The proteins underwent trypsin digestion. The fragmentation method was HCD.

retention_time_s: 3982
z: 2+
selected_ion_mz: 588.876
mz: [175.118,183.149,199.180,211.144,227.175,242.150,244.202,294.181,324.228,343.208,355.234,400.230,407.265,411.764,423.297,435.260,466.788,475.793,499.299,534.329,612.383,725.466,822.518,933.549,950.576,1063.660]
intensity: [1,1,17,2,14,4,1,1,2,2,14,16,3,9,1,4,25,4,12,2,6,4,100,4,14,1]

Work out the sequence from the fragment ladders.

Converting the precursor at m/z 588.876 (2+) to neutral mass gives 1175.737 Da.

Here is the y series, read from the C-terminus and starting from water plus a proton (19.018):
y1 175.118: +156.100 = R
y3 343.208: +168.090 = a gap (could be A + P, in either order)
y4 400.230: +57.022 = G
y5 499.299: +99.069 = V
y6 612.383: +113.084 = L/I
y7 725.466: +113.083 = L/I
y8 822.518: +97.052 = P
y9 950.576: +128.058 = Q
y10 1063.660: +113.084 = L/I
From the final y ion to the full peptide (MH+): 113.08 = L/I

The b series goes from the N-terminus, and its starting value is a proton (1.007):
b2 227.175: +226.168 = perhaps L/I + L/I
b3 355.234: +128.059 = Q

Putting the steps together: LLQPLLVG[168.090 Da]R. This is not a full sequence. Leu and Ile weigh the same, so both are written L.

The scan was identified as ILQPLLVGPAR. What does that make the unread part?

- PA: calculated 168.090, observed 168.090
Its calculated mass is 1175.739 Da, and the precursor gives 1175.737.

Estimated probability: 99%
Assigned peaks: y8 (822.52); a2 (199.18); y4 (400.23); y9 (950.58); b2 (227.18); b3 (355.23); y5 (499.30); y8^2 (411.76); y6 (612.38); internal LQ (242.15); b4-17 (435.26); y9-17 (933.55); y7 (725.47); y9^2 (475.79); internal PLL (324.23); internal PL (211.14); y3 (343.21); y10 (1063.66); internal PL-28 (183.15); y1 (175.12); internal PLLV (423.30)